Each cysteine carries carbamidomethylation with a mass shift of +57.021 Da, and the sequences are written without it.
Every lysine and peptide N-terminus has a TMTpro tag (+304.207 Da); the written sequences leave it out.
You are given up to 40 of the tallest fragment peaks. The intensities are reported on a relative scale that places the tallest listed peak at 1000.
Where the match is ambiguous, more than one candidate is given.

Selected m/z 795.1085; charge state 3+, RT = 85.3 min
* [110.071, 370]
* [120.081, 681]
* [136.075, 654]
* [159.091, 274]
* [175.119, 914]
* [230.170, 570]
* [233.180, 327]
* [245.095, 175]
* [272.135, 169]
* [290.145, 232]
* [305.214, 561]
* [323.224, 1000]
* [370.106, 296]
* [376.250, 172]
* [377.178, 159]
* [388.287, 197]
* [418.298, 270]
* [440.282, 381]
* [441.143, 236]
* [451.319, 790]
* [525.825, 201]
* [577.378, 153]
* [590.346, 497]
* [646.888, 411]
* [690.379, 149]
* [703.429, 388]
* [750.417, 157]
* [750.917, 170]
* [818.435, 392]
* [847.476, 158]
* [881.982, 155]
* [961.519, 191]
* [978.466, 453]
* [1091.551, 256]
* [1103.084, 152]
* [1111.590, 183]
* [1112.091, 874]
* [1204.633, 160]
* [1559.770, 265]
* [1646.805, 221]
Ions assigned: 175.119 = y1, 290.145 = y2, 377.178 = y3, 690.379 = y6, 818.435 = y8, 978.466 = y9, 1091.551 = y10, 1204.633 = y11, 1559.770 = y14, 1646.805 = y15, 525.825 = b4++, 590.346 = b5++, 646.888 = b6++, 703.429 = b7++, 847.476 = b10++, 272.135 = y2-H2O, 881.982 = b11-H2O++, 305.214 = intact tag
Match: KSPQ[Deamidated]ELLCGASLISDR (confidence 0.95)
Modified residues: deamidation on Q4
Calculated monoisotopic mass: 2382.3074 Da
Precursor mass error: -1.6 ppm
Matched intensity: 41%
Backbone bonds with an ion: 11 of 15
Observed mass: 2382.304 Da
Order not fixed by the main ion series: P3-Q4, G9-A10, S11-I13

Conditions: Source organism: Homo sapiens. Protease: trypsin. Run on Orbitrap Exploris 480, fragmented with HCD.